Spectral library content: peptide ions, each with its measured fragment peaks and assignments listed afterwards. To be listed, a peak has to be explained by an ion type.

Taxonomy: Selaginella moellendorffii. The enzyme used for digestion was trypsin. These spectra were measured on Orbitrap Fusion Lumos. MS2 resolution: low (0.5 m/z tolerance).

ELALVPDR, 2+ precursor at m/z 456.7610
(215.29, 3) a2
(243.32, 5) b2
(296.26, 3) b3-H2O
(387.36, 100) y3
(388.31, 18) y3 13C
(409.32, 43) b4-H2O
(410.35, 10) b4-H2O 13C
(427.42, 11) b4
(428.34, 3) b4 13C
(447.68, 44) precursor-H2O++
(468.38, 3) y4-H2O
(486.39, 66) y4
(487.42, 16) y4 13C
(508.39, 81) b5-H2O
(509.44, 20) b5-H2O 13C
(526.43, 15) b5
(527.56, 4) b5 13C
(599.53, 18) y5
(600.53, 4) y5 13C
(670.54, 19) y6
(671.53, 7) y6 13C
Probability: 95%

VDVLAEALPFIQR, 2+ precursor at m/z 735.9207
(498.42, 4) b5
(627.43, 8) b6
(660.58, 100) y5
(661.57, 24) y5 13C
(680.51, 3) b7-H2O
(698.53, 22) b7
(699.56, 4) b7 13C
(773.69, 30) y6
(774.70, 10) y6 13C
(811.60, 71) b8
(812.62, 19) b8 13C
(844.72, 19) y7
(845.76, 6) y7 13C
(973.77, 18) y8
(974.76, 8) y8 13C
(1044.77, 16) y9
(1045.76, 6) y9 13C
(1168.96, 5) b11
Probability: 99%